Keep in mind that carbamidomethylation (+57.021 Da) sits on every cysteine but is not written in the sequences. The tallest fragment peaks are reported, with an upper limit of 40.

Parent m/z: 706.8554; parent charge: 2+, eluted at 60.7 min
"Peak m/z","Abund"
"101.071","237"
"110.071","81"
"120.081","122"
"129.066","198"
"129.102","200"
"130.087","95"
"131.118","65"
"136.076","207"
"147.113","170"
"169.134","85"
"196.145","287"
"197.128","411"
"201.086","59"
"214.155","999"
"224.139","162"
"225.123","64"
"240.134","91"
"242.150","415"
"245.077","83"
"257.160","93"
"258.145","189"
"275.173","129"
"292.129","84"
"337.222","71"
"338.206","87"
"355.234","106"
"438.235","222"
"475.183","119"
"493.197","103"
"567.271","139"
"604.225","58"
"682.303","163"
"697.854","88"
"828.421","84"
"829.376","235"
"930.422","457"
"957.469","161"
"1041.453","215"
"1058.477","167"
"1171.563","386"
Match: QIIQTFDEYQK
ID confidence: confident, 99%
Chemical formula: C64H97N15O21
Precursor error: -1.5 ppm
Intensity explained: 80%
Cleavages seen: 9 of 10
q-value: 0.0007
Peak identities:
m/z 147.11: y1
m/z 275.17: y2
m/z 438.24: y3
m/z 567.27: y4
m/z 682.30: y5
m/z 829.38: y6
m/z 930.42: y7
m/z 1058.48: y8
m/z 1171.56: y9
m/z 242.15: b2
m/z 355.23: b3
m/z 129.10: y1-18
m/z 130.09: y1-17
m/z 257.16: y2-18
m/z 258.15: y2-17
m/z 1041.45: y8-17
m/z 224.14: b2-18
m/z 225.12: b2-17
m/z 337.22: b3-18
m/z 338.21: b3-17
m/z 828.42: b7-18
m/z 957.47: b8-18
m/z 101.07: a1
m/z 214.16: a2
m/z 697.85: prec-18^2+
m/z 245.08: internal-DE
m/z 292.13: internal-YQ
m/z 493.20: internal-TFDE
m/z 120.08: F immonium
m/z 136.08: Y immonium

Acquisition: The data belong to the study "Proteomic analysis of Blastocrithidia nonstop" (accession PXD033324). Experimental condition: organism: Blastocrithidia nonstop; strain: p57; material: cells; extract: tryptic peptides (FASP). Peptides were generated by digestion with trypsin. Recorded with HCD fragmentation (instrument: LTQ Orbitrap Elite).